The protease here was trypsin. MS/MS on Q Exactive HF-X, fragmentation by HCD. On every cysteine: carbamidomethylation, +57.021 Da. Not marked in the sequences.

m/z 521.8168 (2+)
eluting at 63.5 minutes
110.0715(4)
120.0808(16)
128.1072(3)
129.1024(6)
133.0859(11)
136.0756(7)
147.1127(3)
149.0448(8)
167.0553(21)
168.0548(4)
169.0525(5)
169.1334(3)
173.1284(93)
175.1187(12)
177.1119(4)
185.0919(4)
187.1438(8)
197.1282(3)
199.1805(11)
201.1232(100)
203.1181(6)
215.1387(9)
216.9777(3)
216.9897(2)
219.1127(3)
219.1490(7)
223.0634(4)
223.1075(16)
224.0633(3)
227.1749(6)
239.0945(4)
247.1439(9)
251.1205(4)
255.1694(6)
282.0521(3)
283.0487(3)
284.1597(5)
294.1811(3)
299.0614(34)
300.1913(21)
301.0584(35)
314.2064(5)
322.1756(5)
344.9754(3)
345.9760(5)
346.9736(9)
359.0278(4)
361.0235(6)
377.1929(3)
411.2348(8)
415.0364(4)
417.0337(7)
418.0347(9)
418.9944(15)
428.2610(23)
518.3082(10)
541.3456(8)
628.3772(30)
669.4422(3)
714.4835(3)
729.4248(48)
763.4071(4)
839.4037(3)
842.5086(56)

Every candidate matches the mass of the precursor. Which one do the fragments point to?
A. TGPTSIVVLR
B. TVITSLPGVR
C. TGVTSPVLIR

B. How many b and y ions does each candidate match? 1 for A, 8 for B and 1 for C.

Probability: 0.99
Peak identities: {"175.1187": "y1+", "428.2610": "y4+", "541.3456": "y5+", "628.3772": "y6+", "729.4248": "y7+", "842.5086": "y8+", "201.1232": "b2+", "314.2064": "b3+", "411.2348": "y4-NH3+", "173.1284": "a2+", "187.1438": "int. IT-CO", "197.1282": "int. IT-H2O", "215.1387": "int. IT"}